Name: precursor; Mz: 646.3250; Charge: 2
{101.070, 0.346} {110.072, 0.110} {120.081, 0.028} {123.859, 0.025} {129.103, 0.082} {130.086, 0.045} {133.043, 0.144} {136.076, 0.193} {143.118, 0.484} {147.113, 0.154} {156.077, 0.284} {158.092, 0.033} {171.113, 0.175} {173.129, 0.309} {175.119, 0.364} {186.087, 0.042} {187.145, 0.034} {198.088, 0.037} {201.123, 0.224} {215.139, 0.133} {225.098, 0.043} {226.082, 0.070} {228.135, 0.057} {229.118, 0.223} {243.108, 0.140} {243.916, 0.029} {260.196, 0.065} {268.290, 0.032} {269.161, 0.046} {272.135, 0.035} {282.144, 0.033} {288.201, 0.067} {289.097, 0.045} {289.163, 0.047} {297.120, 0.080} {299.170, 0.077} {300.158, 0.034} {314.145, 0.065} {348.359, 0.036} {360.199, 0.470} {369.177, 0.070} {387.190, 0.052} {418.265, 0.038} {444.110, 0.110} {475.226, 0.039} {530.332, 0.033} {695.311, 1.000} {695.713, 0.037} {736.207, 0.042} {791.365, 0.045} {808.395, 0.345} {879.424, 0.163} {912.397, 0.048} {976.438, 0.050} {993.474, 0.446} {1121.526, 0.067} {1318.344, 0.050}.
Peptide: AVQNAIGYDANR
Estimated confidence: high
Intensity explained: 62%; Cleavages seen: 9 of 11; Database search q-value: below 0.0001; Stretches of unproven order: A1-V2, G7-Y8
Assigned peaks:
| m/z | ion |
|---|---|
| 175.119 | y1 |
| 289.163 | y2 |
| 360.199 | y3 |
| 475.226 | y4 |
| 695.311 | y6 |
| 808.395 | y7 |
| 879.424 | y8 |
| 993.474 | y9 |
| 1121.526 | y10 |
| 171.113 | b2 |
| 299.170 | b3 |
| 158.092 | y1-NH3 |
| 272.135 | y2-NH3 |
| 791.365 | y7-NH3 |
| 976.438 | y9-NH3 |
| 282.144 | b3-NH3 |
| 143.118 | a2 |
| 186.087 | internal-NA |
| 228.135 | internal-VQ |
| 243.108 | internal-QN |
| 314.145 | internal-QNA |
| 101.070 | Q immonium |
| 136.076 | Y immonium |

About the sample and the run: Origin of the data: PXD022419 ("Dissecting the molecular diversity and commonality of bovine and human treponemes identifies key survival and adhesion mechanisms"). The sample: material: cell pellet. The sample was digested using trypsin. The measurements were made on Q Exactive.